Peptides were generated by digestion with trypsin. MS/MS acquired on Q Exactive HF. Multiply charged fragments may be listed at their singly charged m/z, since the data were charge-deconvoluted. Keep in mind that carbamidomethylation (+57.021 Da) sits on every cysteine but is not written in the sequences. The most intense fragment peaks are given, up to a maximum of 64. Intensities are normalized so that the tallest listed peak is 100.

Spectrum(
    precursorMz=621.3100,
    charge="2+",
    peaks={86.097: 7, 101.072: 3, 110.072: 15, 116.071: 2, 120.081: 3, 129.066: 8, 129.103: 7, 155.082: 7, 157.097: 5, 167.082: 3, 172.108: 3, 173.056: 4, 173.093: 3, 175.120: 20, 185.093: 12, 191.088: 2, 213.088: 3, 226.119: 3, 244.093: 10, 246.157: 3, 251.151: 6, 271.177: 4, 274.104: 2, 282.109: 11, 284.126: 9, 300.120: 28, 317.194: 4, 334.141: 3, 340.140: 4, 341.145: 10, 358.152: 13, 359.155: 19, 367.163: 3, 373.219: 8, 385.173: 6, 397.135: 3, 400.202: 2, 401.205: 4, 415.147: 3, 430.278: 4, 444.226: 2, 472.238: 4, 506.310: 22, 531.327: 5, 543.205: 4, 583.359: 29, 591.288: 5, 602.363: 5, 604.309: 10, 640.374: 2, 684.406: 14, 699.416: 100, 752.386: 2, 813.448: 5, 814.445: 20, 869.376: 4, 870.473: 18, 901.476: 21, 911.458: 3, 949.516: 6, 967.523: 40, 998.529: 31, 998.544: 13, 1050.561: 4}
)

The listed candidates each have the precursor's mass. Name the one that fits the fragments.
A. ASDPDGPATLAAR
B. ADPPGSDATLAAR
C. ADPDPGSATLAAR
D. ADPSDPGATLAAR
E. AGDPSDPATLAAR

E (AGDPSDPATLAAR).

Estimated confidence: very strong
Fragment matches: 699.416 [y7] | 998.529 [y10] | 300.120 [DPS internal] | 901.476 [y9] | 814.445 [y8] | 175.120 [y1] | 282.109 [DPS-H2O internal] | 244.093 [b3] | 341.145 [b4] | 284.126 [DPA internal] | 129.066 [b2] | 86.097 [immonium L/I] | 385.173 [DPAT internal] | 531.327 [y5] | 602.363 [y6] | 317.194 [y3] | 543.205 [b6] | 430.278 [y4] | 415.147 [DPSD internal] | 101.072 [a2] | 246.157 [y2]